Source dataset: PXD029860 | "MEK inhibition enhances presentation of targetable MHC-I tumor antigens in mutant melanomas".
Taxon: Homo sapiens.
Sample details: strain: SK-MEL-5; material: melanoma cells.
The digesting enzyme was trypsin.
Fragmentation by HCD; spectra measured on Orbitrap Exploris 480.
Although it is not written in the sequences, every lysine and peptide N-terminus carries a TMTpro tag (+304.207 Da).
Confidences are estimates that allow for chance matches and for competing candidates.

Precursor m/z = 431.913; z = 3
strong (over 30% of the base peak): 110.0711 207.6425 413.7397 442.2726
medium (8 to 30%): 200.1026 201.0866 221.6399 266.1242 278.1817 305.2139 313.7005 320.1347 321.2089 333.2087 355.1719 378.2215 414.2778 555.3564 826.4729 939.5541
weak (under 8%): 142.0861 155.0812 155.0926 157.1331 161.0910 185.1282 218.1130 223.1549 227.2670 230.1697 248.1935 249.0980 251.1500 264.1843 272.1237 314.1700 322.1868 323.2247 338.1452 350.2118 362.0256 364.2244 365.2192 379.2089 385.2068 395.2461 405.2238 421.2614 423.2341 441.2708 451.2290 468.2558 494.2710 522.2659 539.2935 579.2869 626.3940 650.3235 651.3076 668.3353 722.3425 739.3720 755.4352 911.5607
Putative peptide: M(ox)ESALAVPR, 0.35
Precursor neutral mass: 1292.717 Da
Fragment annotation: 442.2726: y4 | 221.6399: y4 2+ | 313.7005: y6 2+ | 278.1817: y5 2+ | 305.2139: intact tag | 555.3564: y5 | 626.3940: y6